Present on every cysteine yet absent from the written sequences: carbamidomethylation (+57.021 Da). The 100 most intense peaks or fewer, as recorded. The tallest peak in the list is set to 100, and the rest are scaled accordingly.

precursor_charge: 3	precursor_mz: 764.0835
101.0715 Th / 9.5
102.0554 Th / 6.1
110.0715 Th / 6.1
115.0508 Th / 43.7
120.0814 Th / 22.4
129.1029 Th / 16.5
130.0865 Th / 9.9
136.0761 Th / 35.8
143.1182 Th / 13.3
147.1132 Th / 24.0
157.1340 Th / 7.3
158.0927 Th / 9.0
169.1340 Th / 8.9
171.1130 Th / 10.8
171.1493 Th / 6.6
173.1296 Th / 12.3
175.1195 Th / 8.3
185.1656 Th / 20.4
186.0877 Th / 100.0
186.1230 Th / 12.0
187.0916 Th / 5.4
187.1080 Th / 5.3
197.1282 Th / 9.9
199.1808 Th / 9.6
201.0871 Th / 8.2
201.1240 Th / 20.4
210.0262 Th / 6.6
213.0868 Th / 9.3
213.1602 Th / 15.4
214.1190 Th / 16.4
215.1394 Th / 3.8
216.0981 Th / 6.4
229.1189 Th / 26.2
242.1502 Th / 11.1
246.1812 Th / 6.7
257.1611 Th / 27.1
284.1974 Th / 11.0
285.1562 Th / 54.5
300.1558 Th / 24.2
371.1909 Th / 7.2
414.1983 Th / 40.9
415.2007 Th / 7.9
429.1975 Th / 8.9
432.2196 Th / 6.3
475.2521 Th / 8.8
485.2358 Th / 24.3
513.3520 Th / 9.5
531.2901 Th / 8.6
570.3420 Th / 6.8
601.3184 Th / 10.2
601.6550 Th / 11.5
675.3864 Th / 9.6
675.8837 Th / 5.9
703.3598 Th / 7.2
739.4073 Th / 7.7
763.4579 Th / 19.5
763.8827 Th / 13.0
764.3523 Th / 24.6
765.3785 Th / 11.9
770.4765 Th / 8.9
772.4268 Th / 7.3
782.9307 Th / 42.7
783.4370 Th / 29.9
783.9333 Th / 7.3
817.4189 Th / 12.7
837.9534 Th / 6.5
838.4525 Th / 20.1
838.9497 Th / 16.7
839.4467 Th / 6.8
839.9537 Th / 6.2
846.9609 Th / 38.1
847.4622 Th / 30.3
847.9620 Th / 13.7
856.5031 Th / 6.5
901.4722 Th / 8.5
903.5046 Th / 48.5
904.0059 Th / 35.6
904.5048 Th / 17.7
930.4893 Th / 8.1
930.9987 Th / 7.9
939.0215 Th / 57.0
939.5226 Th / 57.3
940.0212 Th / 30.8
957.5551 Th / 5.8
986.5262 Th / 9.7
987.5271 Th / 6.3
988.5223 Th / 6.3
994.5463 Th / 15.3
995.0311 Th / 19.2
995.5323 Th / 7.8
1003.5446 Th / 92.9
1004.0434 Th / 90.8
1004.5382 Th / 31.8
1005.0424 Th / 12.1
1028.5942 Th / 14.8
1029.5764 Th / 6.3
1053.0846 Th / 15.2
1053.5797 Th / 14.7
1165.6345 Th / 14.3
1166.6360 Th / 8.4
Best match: [Carbamyl]-AAVEALQSQALHATSQQPLRK
How sure: 99%
Other candidates: none found
Modifications: carbamylation on the N-terminus
Molecular formula: C97H164N32O32
Theoretical neutral mass: 2289.2189 Da
Error: +4.2 ppm
Intensity explained: 75%
Backbone bonds with an ion: 15 of 20
Protein match: Septin-8 (SEPTIN8, Q92599)
Location: 403-423
Neutral mass: 2289.229 Da
Stretches of unproven order: A10-L11, S15-Q17, P18-R20
Labelled peaks: 101.0715 (Imm-Q), 102.0554 (Imm-E), 110.0715 (Imm-H), 115.0508 (b1), 129.1029 (y1-H2O), 130.0865 (y1-NH3), 143.1182 (int AV-CO), 147.1132 (y1), 158.0927 (a2), 171.1130 (int AV), 186.0877 (b2), 187.0916 (b2 isotope), 201.0871 (int EA), 201.1240 (int VE-CO), 216.0981 (int QS), 229.1189 (int VE), 242.1502 (int LQ), 257.1611 (a3), 285.1562 (b3), 300.1558 (int AVE), 371.1909 (int AVEA), 414.1983 (b4), 415.2007 (b4 isotope), 485.2358 (b5), 513.3520 (y4), 675.3864 (y12(2+)), 675.8837 (y12(2+) isotope), 739.4073 (y13(2+)), 782.9307 (y14(2+)), 783.4370 (y14(2+) isotope), 783.9333 (y14(2+) 2nd isotope), 837.9534 (y15-H2O(2+)), 838.4525 (y15-NH3(2+)), 838.9497 (y15-NH3(2+) isotope), 839.4467 (y15-NH3(2+) 2nd isotope), 839.9537 (y15-NH3(2+) 3rd isotope), 846.9609 (y15(2+)), 847.4622 (y15(2+) isotope), 847.9620 (y15(2+) 2nd isotope), 856.5031 (y7), 903.5046 (y16(2+)), 904.0059 (y16(2+) isotope), 904.5048 (y16(2+) 2nd isotope), 939.0215 (y17(2+)), 939.5226 (y17(2+) isotope), 940.0212 (y17(2+) 2nd isotope), 957.5551 (y8), 994.5463 (y18-H2O(2+)), 995.0311 (y18-NH3(2+)), 995.5323 (y18-NH3(2+) isotope), 1003.5446 (y18(2+)), 1004.0434 (y18(2+) isotope), 1004.5382 (y18(2+) 2nd isotope), 1005.0424 (y18(2+) 3rd isotope), 1028.5942 (y9), 1053.0846 (y19(2+)), 1053.5797 (y19(2+) isotope), 1165.6345 (y10), 1166.6360 (y10 isotope)

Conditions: The origin of the sample is Homo sapiens. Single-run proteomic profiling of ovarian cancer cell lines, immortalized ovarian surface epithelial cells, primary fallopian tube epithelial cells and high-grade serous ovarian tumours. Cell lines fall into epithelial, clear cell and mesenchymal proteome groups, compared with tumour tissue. Proteins were cut into peptides with trypsin. Dissociation method: HCD.